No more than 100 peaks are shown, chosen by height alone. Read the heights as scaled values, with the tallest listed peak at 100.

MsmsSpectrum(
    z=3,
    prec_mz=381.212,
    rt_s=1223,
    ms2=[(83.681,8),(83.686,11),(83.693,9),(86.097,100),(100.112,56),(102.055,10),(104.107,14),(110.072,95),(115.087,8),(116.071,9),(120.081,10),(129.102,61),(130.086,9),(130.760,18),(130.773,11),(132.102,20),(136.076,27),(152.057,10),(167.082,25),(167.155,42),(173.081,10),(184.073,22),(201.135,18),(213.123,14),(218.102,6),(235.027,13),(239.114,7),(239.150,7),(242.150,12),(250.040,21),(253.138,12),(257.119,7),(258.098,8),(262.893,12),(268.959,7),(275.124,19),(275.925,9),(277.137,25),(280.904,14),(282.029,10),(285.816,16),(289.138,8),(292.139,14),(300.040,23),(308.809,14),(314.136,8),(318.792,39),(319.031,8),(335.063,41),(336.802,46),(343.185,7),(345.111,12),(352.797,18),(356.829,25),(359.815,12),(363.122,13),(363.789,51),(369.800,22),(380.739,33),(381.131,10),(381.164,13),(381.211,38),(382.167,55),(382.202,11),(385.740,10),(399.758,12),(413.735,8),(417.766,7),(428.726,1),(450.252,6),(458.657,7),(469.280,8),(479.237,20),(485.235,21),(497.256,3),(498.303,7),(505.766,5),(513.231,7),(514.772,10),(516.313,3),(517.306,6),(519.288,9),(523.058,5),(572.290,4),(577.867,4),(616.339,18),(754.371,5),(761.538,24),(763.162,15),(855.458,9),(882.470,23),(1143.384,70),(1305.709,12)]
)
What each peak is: 86.097: Imm-L/I, 110.072: Imm-H, 132.102: y1, 242.150: y2-H2O, 257.119: b4++, 275.124: b2, 381.211: p+++, 485.235: a4, 497.256: b8-NH3++, 498.303: y4-H2O, 505.766: b8++, 513.231: b4, 516.313: y4, 754.371: b6, 882.470: b7
Candidate: HHTHLQKQL [0.99]
Modified residues: none
Bond coverage: 6 of 8
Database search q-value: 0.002
Neutral mass: 1140.614 Da
Residues whose order the peaks leave open: T3-H4

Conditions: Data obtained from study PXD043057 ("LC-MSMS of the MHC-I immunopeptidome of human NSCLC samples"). Sample origin: Homo sapiens. Sample details: material: lung tumor tissue; clinical group: non-small cell lung carcinoma; extract: MHC class I immunoprecipitation (W6/32), eluted peptides. Protease: none. Acquisition instrument: orbitrap.